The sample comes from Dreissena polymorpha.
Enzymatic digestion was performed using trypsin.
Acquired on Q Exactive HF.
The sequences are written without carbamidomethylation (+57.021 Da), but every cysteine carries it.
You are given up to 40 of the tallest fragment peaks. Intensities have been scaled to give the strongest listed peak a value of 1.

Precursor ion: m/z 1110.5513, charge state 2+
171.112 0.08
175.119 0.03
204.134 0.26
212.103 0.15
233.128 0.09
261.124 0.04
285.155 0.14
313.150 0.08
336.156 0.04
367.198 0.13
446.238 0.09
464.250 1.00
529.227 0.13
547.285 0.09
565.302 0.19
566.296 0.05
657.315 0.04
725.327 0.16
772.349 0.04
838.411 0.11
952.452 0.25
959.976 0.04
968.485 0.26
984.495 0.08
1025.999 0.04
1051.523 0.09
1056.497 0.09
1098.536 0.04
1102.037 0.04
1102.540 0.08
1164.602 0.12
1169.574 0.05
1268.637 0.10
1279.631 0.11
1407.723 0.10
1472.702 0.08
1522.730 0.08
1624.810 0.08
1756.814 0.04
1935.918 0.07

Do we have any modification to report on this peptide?
No reportable modification.

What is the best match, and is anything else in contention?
{"GLNPNTTDKDLVNLCTPYGK": "99%"}

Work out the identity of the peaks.
  204.134 y2
  367.198 y3
  464.250 y4
  565.302 y5
  725.327 y6
  838.411 y7
  952.452 y8
  1051.523 y9
  1164.602 y10
  1279.631 y11
  1407.723 y12
  1935.918 y17
  968.485 y17²⁺
  171.112 b2
  285.155 b3
  1056.497 b10
  1169.574 b11
  1268.637 b12
  446.238 y4-H2O
  547.285 y5-H2O
  1102.037 parent-NH3²⁺
  212.103 NP internal
  233.128 PY-CO internal
  261.124 PY internal
  313.150 PNT internal
  529.227 PNTTD internal
  657.315 PNTTDK internal
  1102.540 parent-NH3²⁺ isotope